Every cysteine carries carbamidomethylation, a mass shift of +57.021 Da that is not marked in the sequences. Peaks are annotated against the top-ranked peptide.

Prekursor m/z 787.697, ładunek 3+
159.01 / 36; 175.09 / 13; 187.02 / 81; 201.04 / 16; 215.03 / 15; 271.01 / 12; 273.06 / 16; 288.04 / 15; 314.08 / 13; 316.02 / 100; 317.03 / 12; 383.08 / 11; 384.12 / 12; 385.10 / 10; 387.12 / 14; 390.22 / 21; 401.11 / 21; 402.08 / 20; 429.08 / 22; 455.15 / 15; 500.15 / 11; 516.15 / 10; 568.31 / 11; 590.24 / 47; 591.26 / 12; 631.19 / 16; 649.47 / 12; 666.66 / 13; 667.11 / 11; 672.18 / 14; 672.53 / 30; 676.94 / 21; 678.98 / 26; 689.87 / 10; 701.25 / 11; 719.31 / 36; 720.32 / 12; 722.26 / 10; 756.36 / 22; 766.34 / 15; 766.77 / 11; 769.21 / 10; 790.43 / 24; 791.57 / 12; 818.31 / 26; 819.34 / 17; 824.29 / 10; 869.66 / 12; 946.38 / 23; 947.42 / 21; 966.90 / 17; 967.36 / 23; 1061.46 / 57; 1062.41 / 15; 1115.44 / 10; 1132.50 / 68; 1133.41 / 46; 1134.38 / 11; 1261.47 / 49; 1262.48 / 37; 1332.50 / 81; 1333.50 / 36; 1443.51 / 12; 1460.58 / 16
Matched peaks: y(1) +R = 175.09, y(3) +SK = 390.22, y(5) +AE = 590.24, y(6) +E = 719.31, y(7) +V = 818.31, y(8) +Q = 946.38, y(9) +D = 1061.46, y(10) +A = 1132.50, y(11) +E = 1261.47, y(11) 2+ = 631.19, y(12) +A = 1332.50, y(12) 2+ = 666.66, y(13) +Q = 1460.58, y(14) 2+ +A = 766.34, y(18) 2+ = 967.36, b(2) +DA = 187.02, b(3) +E = 316.02, b(4) +I = 429.08, b(5) +A = 500.15, y(6)-H2O = 701.25, y(10)-NH3 = 1115.44, a(2) = 159.01, a(3) = 288.04, a(4) = 401.11, y(5) isotope = 591.26, y(6) isotope = 720.32, y(7) isotope = 819.34, y(9) isotope = 1062.41, y(10) isotope = 1133.41, y(11) isotope = 1262.48, y(12) isotope = 1333.50
Top candidate: DAEIAESNAQAEADQVEAESKR (confidence 0.99)
Mods: none | Protein: Band 7 protein (Tery_0314, Q119N4) | Location: 239-260 | Organism: Trichodesmium erythraeum | Order not shown by the fragments: D1-A2, E6-N8, A18-E19, S20-K21

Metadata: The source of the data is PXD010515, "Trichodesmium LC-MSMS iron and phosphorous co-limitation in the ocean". The sample was taken from Trichodesmium erythraeum IMS101. The sample: strain: IMS101. The proteins had been digested by trypsin. Recorded on Orbitrap Fusion. Fragment masses are of low resolution, good to about 0.5 m/z.